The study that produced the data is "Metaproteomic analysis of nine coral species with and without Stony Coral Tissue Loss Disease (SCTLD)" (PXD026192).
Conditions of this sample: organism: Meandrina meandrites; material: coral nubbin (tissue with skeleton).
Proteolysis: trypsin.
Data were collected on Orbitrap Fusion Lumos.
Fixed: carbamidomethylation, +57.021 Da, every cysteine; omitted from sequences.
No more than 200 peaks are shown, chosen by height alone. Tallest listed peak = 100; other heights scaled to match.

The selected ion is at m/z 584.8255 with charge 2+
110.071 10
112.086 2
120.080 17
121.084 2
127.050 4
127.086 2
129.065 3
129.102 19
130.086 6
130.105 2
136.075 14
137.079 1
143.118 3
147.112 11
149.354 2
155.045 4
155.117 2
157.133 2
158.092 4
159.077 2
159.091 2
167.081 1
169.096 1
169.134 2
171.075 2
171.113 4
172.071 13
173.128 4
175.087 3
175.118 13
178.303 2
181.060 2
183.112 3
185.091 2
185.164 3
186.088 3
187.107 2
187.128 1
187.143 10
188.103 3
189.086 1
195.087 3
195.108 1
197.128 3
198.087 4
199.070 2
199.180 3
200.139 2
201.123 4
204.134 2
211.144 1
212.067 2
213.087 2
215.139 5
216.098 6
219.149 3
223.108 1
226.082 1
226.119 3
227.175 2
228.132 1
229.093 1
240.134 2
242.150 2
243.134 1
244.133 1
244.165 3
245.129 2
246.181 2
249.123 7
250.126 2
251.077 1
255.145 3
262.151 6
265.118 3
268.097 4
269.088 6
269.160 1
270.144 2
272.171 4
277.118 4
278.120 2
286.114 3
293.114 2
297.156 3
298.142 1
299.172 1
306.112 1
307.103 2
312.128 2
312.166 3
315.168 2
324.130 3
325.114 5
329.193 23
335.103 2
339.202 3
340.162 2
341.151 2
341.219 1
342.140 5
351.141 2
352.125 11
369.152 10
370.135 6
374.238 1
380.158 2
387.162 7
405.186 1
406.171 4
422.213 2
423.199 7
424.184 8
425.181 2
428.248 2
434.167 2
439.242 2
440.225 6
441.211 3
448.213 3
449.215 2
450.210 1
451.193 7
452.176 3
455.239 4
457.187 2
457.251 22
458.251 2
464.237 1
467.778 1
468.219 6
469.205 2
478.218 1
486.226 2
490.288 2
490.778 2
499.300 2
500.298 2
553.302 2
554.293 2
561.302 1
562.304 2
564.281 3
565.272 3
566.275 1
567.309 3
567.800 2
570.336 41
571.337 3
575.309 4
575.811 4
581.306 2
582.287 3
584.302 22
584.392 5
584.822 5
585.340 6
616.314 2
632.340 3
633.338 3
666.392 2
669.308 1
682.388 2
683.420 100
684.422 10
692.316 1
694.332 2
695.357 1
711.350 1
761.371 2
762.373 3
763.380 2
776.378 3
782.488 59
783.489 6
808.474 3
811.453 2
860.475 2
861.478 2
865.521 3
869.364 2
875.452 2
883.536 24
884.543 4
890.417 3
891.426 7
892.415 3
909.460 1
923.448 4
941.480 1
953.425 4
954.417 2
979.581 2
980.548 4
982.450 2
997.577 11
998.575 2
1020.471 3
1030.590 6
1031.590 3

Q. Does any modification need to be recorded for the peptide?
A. No modifications to list.

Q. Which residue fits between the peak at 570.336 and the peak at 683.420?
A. The residue matching the gap of 113.084 is leucine or isoleucine (L/I), residue mass 113.084.

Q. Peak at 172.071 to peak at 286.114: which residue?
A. gap=114.043; residue=asparagine (N); residue mass=114.043

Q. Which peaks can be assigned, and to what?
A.
175.118 → y1
272.171 → y2
329.193 → y3
457.251 → y4
570.336 → y5
683.420 → y6
782.488 → y7
883.536 → y8
997.577 → y9
172.071 → b2
286.114 → b3
387.162 → b4
486.226 → b5
158.092 → y1-NH3
255.145 → y2-NH3
312.166 → y3-NH3
439.242 → y4-H2O
440.225 → y4-NH3
666.392 → y6-NH3
865.521 → y8-H2O
980.548 → y9-NH3
490.288 → y9-H2O^2
490.778 → y9-NH3^2
155.045 → b2-NH3
269.088 → b3-NH3
369.152 → b4-H2O
370.135 → b4-NH3
468.219 → b5-H2O
469.205 → b5-NH3
581.306 → b6-H2O
582.287 → b6-NH3
584.822 → precursor^2
173.128 → internal TV-CO
183.112 → internal TV-H2O
186.088 → internal QG
188.103 → internal NT-CO
198.087 → internal NT-H2O
199.180 → internal LL-CO
201.123 → internal TV
216.098 → internal NT
227.175 → internal LL
229.093 → internal NN
242.150 → internal LQ
297.156 → internal NTV-H2O
299.172 → internal LQG
315.168 → internal NTV
428.248 → internal NTVL
112.086 → imm R-NH3
458.251 → y4 isotope
571.337 → y5 isotope
684.422 → y6 isotope
783.489 → y7 isotope
884.543 → y8 isotope
998.575 → y9 isotope

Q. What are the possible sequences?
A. GNNTVLLQGPR (99%)

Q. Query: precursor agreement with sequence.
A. Theoretical m/z 584.8253; mass error +0.4 ppm.

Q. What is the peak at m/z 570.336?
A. m/z: 570.336 | Ion: y5 | Description: the last 5 residues (LQGPR), charge 1+

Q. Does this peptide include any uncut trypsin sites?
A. Zero missed sites.

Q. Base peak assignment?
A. m/z 683.420 is assigned as y6, that is, the last 6 residues (LLQGPR), charge 1+.